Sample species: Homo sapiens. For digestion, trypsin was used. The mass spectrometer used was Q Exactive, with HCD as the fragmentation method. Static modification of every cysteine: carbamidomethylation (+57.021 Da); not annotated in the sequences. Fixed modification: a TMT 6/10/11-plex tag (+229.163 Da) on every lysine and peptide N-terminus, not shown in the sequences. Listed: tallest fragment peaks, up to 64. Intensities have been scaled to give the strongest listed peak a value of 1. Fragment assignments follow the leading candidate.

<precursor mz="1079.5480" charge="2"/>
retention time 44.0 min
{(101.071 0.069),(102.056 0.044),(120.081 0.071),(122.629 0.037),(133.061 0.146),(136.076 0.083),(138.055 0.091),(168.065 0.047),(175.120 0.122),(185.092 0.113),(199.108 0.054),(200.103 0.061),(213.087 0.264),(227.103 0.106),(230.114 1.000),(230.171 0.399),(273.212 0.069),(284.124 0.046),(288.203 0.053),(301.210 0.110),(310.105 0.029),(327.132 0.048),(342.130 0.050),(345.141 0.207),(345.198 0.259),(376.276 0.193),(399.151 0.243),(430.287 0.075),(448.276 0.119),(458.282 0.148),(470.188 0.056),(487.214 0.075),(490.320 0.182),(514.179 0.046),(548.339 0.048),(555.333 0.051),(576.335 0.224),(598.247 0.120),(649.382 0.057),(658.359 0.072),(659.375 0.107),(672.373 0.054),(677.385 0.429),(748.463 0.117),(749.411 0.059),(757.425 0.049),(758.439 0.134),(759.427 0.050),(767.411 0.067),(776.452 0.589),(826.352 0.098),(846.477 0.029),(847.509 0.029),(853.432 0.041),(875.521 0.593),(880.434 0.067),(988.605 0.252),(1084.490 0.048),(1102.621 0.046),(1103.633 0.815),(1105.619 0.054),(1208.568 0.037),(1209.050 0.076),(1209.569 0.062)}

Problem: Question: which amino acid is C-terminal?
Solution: Asparagine, written N.

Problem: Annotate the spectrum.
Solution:
101.071  Q immonium
102.056  E immonium
120.081  F immonium
133.061  y1
199.108  int. PE-CO
200.103  int. AQ
213.087  y2-NH3
227.103  int. PE
230.114  y2
230.171  tag ion
273.212  a1
284.124  int. PEG
301.210  b1
327.132  y3-H2O
342.130  int. DPE
345.141  y3
399.151  int. DPEG
448.276  b2
470.188  int. PEGDA
548.339  a3
576.335  b3
598.247  int. PEGDAQ
659.375  b4-H2O
677.385  b4
758.439  b5-H2O
759.427  b5-NH3
776.452  b5
875.521  b6
988.605  b7
1103.633  b8

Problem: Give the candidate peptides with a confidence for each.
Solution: AFQTVVLDPEGDAQIDPN (confidence 0.99)

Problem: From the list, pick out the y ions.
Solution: y1, y2 and y3.

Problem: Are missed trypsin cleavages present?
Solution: It has none.